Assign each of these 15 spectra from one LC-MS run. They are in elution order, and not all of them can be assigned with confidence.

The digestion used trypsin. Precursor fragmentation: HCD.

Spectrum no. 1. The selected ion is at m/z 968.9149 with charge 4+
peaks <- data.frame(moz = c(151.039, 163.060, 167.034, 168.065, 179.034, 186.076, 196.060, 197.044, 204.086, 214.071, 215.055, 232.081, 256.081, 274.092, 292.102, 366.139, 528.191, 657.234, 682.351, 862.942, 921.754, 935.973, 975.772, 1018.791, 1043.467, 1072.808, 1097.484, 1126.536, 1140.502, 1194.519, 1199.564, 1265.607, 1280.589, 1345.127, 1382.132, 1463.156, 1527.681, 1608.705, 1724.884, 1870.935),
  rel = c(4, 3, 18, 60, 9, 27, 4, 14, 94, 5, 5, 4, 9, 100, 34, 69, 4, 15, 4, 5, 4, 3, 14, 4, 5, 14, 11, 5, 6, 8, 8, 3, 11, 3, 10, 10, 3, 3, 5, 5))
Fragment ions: no assignments
Candidates, best first: unidentified
Neutral mass: 3871.630 Da

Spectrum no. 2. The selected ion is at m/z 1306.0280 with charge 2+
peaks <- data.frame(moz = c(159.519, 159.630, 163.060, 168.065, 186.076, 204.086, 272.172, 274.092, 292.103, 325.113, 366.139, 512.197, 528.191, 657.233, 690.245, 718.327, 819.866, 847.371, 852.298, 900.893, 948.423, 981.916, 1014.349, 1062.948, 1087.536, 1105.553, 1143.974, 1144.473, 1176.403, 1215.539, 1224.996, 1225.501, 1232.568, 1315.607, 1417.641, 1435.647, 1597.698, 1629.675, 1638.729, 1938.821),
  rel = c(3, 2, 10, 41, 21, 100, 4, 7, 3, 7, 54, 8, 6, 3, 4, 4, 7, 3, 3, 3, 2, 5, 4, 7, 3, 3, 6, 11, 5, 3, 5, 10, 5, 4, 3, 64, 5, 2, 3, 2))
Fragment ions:
y2 +PR 272.17
y7 847.37
y8 +T 948.42
HexNAc-2H2O oxonium 168.07
HexNAc-H2O oxonium 186.08
HexNAc oxonium 204.09
HexHexNAc oxonium 366.14
Hex2HexNAc oxonium 528.19
Y1^2 718.33
Y2^2 819.87
Y3^2 900.89
Y4^2 981.92
Y5^2 1062.95
Y0 1232.57
Y1 1435.65
Y2 1638.73
Candidates, best first:
#1 ANVTSENNMPR with an N-glycan of about 1378 Da, composition not settled 90%
Neutral mass: 2610.041 Da

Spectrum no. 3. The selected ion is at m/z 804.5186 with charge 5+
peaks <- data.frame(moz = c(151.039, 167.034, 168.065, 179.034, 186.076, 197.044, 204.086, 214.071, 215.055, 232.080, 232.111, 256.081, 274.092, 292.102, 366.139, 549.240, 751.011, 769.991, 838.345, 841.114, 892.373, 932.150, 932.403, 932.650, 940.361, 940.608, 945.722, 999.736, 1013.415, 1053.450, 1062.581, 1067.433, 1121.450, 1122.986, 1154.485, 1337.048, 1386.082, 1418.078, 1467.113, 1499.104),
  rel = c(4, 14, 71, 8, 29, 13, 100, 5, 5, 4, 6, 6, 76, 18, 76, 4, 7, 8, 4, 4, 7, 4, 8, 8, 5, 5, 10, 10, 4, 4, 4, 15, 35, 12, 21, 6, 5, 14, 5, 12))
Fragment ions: no assignments
Candidates, best first: not identified
Neutral mass: 4017.557 Da

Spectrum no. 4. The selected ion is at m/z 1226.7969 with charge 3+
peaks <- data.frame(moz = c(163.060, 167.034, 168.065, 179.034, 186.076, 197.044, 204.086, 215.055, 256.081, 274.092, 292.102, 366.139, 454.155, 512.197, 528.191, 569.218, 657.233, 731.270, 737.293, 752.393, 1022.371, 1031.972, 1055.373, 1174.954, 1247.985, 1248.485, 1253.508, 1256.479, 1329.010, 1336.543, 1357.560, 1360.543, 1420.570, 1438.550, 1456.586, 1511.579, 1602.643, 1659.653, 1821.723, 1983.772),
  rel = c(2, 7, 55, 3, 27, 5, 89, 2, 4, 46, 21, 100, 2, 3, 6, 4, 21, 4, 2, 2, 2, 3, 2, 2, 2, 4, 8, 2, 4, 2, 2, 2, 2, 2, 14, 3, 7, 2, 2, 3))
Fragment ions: no assignments
Candidates, best first: no confident match
Neutral mass: 3677.369 Da

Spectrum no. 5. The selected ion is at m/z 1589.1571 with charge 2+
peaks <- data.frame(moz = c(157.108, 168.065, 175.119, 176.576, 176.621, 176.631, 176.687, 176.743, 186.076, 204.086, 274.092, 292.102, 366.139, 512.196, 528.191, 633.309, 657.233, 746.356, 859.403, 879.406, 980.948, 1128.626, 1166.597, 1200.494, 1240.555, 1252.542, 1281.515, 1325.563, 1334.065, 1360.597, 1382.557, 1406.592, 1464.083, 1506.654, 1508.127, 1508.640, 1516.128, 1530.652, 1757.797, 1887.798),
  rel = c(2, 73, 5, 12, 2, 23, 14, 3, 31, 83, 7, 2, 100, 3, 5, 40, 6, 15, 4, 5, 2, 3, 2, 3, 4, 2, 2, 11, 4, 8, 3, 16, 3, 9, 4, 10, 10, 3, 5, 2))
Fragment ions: no assignments
Candidates, best first: no confident match
Neutral mass: 3176.300 Da

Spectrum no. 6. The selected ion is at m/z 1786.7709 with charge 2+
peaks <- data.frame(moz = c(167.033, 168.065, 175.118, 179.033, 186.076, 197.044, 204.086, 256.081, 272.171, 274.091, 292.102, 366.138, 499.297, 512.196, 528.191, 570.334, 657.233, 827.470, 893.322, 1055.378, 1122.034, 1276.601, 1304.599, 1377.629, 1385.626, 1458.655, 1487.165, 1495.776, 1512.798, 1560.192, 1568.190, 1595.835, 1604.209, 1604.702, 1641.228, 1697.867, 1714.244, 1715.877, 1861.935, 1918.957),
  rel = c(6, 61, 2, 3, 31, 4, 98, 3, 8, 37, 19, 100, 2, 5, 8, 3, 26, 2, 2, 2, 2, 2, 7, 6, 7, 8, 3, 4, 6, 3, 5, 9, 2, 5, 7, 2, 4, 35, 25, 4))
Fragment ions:
y1 +R 175.12
y2 +P 272.17
y4 +NI 499.30
y5 +A 570.33
y8 +GSL 827.47
HexNAc-2H2O oxonium 168.07
HexNAc-H2O oxonium 186.08
HexNAc oxonium 204.09
NeuAc-H2O oxonium 274.09
NeuAc oxonium 292.10
HexHexNAc oxonium 366.14
HexHexNAcFuc oxonium 512.20
Hex2HexNAc oxonium 528.19
HexHexNAcNeuAc oxonium 657.23
Y4^2 1122.03
Y0 1512.80
Y1 1715.88
Y1+Fuc 1861.94
Y2 1918.96
Candidates, best first:
#1 ITDIEN(+2059.73)GSLANIPR 90%
Bond coverage: 5 of 13
Neutral mass: 3571.527 Da
Order not shown by the fragments: I1-N6, G7-L9, N11-I12

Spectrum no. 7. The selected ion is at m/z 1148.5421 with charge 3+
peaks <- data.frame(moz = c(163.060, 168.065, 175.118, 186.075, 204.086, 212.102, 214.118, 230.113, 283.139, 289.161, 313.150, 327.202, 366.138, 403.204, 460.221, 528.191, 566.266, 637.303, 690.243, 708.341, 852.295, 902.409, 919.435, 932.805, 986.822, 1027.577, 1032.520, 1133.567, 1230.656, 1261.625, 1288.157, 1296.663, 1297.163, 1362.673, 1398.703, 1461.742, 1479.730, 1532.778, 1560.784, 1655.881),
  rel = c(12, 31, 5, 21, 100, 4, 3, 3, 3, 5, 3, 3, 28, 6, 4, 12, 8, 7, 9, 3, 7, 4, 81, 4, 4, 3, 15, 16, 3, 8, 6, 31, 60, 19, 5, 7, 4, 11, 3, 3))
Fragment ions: no assignments
Candidates, best first: unassigned
Neutral mass: 3442.604 Da

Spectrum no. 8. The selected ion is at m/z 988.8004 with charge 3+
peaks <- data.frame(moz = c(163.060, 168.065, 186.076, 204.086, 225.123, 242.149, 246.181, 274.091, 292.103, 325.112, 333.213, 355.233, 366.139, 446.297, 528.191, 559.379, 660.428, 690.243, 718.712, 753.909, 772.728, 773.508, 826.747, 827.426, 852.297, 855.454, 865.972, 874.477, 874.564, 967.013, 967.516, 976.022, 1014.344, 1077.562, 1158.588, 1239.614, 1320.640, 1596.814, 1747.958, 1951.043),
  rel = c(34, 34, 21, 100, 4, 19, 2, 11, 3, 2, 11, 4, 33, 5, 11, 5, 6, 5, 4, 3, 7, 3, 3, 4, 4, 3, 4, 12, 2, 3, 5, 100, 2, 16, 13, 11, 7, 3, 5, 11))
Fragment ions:
y2 +VK 246.18
y3 +S 333.21
y4 +L 446.30
y5 +L 559.38
y6 +T 660.43
y7 +L 773.51
y8 +T 874.56
y14^2 753.91
b2 +LQ 242.15
b3 +L 355.23
b2-NH3 225.12
HexNAc-2H2O oxonium 168.07
HexNAc-H2O oxonium 186.08
HexNAc oxonium 204.09
HexHexNAc oxonium 366.14
Hex2HexNAc oxonium 528.19
Y2^3 718.71
Y3^3 772.73
Y4^3 826.75
Y0^2 874.48
Y1^2 976.02
Y2^2 1077.56
Y3^2 1158.59
Y4^2 1239.61
Y5^2 1320.64
Y0 1747.96
Y1 1951.04
Candidates, best first:
#1 LQLSNGNM(+15.99)TLTLLSVK plus an N-glycan near 1216 Da; its composition is open 90%
Neutral mass: 2963.379 Da

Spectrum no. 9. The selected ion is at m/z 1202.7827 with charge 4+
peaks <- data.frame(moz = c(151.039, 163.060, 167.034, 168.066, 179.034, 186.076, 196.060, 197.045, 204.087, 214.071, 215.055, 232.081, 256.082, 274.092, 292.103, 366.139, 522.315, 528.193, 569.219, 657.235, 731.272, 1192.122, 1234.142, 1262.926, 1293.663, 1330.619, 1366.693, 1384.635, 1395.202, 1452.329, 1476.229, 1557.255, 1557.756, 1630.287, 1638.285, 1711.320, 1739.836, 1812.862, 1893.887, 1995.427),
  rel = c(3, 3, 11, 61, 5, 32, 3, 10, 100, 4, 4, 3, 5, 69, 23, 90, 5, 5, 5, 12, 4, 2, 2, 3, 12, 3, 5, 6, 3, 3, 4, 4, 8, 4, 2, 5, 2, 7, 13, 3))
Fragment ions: no assignments
Candidates, best first: no confident match
Neutral mass: 4807.102 Da

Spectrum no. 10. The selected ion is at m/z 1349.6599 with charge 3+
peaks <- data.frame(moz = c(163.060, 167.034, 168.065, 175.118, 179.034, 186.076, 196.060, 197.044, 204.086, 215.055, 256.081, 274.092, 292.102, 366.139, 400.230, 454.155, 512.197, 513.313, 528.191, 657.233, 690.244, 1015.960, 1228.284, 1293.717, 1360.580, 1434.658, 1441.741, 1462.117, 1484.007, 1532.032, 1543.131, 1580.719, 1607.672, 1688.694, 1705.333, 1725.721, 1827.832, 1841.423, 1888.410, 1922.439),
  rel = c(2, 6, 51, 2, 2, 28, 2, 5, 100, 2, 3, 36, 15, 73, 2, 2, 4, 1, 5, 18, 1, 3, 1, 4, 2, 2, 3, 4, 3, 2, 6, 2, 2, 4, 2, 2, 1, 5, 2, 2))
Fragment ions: no assignments
Candidates, best first: no reliable match
Neutral mass: 4045.958 Da

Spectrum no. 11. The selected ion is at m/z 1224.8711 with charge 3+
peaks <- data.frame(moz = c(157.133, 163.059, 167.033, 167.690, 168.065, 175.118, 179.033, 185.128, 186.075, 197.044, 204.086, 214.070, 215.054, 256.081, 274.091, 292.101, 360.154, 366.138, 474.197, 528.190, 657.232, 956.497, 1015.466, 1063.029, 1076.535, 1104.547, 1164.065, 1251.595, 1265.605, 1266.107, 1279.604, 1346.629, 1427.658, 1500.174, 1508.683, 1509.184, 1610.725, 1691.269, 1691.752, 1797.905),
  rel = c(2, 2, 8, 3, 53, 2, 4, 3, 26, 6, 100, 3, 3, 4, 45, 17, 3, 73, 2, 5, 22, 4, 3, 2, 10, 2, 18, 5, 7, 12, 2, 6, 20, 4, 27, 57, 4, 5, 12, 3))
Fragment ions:
y1 +R 175.12
b2 +AL 185.13
b11 1251.60
b13 +PC(+57.02) 1508.68
a2 157.13
HexNAc-2H2O oxonium 168.07
HexNAc-H2O oxonium 186.08
HexNAc oxonium 204.09
NeuAc-H2O oxonium 274.09
NeuAc oxonium 292.10
HexHexNAc oxonium 366.14
Hex2HexNAc oxonium 528.19
HexHexNAcNeuAc oxonium 657.23
Y1^2 1164.07
Y2^2 1265.61
Y3^2 1346.63
Y4^2 1427.66
int PFD 360.15
int PFDN 474.20
Y2^2 iso1 1266.11
Candidates, best first:
#1 ALLPFDNLHDDPC(+57.02)LLTNR, glycosylated (about 1549 Da of glycan, composition uncertain) 90%
Neutral mass: 3671.591 Da

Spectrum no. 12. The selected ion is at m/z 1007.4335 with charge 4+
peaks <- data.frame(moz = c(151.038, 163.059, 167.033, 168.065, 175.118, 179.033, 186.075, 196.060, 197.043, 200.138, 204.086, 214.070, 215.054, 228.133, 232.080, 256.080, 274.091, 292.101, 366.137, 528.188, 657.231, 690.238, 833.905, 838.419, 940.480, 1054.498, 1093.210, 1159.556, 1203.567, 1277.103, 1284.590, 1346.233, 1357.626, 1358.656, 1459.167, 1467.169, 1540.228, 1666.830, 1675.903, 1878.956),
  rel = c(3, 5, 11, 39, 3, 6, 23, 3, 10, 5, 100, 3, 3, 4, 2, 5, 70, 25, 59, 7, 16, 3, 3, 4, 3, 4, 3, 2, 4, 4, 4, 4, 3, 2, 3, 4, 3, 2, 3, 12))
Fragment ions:
y1 +R 175.12
y6 838.42
y8 +TD 1054.50
HexNAc-2H2O oxonium 168.07
HexNAc-H2O oxonium 186.08
HexNAc oxonium 204.09
NeuAc-H2O oxonium 274.09
NeuAc oxonium 292.10
HexHexNAc oxonium 366.14
Hex2HexNAc oxonium 528.19
HexHexNAcNeuAc oxonium 657.23
Y4^2 1203.57
Y5^2 1284.59
Y0 1675.90
Y1 1878.96
Candidates, best first:
#1 VLPVN(+2350.83)VTDYC(+57.02)QLVR 90%
Bond coverage: 3 of 13
Neutral mass: 4025.705 Da
Order not shown by the fragments: V1-V6, T7-D8, Y9-V13

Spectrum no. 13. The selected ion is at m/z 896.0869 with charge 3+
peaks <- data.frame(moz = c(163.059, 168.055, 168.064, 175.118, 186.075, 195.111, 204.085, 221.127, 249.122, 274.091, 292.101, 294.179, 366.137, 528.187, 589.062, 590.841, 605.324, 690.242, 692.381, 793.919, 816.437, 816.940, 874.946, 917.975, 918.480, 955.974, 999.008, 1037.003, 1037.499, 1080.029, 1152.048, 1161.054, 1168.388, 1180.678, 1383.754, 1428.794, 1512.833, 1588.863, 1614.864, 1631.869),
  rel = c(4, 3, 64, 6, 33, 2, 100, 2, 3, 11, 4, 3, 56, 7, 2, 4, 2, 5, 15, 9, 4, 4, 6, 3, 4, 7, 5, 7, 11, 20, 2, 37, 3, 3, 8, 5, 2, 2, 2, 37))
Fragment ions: no assignments
Candidates, best first: not identified
Neutral mass: 2685.239 Da

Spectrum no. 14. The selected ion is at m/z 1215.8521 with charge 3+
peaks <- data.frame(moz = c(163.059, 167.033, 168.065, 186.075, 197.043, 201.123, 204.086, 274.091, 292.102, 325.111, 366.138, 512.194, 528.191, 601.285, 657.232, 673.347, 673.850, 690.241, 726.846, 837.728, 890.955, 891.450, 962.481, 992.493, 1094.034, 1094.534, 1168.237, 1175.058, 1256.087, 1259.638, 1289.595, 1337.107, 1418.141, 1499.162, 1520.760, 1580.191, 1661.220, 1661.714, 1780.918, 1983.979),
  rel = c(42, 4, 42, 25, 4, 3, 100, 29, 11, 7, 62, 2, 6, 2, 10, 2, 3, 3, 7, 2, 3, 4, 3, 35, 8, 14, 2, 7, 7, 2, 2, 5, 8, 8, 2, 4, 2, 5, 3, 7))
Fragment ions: no assignments
Candidates, best first: no peptide assigned
Neutral mass: 3644.534 Da

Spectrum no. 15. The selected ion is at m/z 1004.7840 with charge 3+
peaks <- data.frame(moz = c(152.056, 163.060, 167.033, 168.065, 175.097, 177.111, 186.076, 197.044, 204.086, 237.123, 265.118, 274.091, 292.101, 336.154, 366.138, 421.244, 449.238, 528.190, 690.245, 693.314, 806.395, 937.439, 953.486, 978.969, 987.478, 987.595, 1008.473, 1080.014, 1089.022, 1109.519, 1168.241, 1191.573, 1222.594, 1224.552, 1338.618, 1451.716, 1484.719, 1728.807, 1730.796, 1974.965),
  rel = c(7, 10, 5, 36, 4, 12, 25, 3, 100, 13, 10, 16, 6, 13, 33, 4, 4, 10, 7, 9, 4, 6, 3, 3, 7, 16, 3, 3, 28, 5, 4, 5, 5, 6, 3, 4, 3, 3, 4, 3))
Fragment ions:
b2 +TY 265.12
b3 +A 336.15
b4 +I 449.24
b8 953.49
b13 1484.72
b11-H2O 1222.59
a2 237.12
a4 421.24
HexNAc-2H2O oxonium 168.07
HexNAc-H2O oxonium 186.08
HexNAc oxonium 204.09
HexHexNAc oxonium 366.14
Hex2HexNAc oxonium 528.19
Y0^2 987.48
Y1^2 1089.02
Candidates, best first:
#1 TYAIYDLLDTAMINNSR, glycosylated (about 1038 Da of glycan, composition uncertain) 90%
Neutral mass: 3011.330 Da